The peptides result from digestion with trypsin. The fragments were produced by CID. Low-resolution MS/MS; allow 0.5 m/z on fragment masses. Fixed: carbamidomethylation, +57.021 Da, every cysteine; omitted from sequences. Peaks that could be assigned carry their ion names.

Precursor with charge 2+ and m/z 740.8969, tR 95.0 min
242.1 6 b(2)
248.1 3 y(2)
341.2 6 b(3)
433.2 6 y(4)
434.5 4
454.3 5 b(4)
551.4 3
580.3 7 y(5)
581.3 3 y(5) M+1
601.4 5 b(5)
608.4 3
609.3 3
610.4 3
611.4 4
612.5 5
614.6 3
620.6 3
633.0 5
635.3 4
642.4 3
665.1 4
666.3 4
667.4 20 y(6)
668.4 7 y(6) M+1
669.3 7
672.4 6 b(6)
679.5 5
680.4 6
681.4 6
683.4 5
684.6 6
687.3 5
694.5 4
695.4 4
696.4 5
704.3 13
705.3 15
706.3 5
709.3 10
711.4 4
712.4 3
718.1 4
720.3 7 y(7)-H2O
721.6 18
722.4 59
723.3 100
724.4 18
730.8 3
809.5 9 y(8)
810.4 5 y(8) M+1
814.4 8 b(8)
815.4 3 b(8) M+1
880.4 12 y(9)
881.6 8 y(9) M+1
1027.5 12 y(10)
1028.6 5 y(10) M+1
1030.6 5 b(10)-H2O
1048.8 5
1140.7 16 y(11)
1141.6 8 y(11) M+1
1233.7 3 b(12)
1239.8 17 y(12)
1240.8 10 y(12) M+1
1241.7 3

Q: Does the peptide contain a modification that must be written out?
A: Yes - oxidation on M5.

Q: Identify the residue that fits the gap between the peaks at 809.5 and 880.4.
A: Spacing 70.9 -> alanine (A), residue mass 71.0.

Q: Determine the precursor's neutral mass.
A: The m/z less the proton mass (1.00728), all multiplied by 2, is 1479.779 Da.

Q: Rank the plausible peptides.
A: IQVLM[Oxidation]AAASFGQTK
Conf.: 99%
Close rivals: none found

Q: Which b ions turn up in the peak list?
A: b2, b3, b4, b5, b6, b8 and b12.

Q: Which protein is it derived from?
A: Platelet-activating factor acetylhydrolase (PLA2G7, Q13093), residues 42 to 55.

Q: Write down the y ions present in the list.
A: y2, y4, y5, y6, y8, y9, y10, y11 and y12.

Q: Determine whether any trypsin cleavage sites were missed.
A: It has none.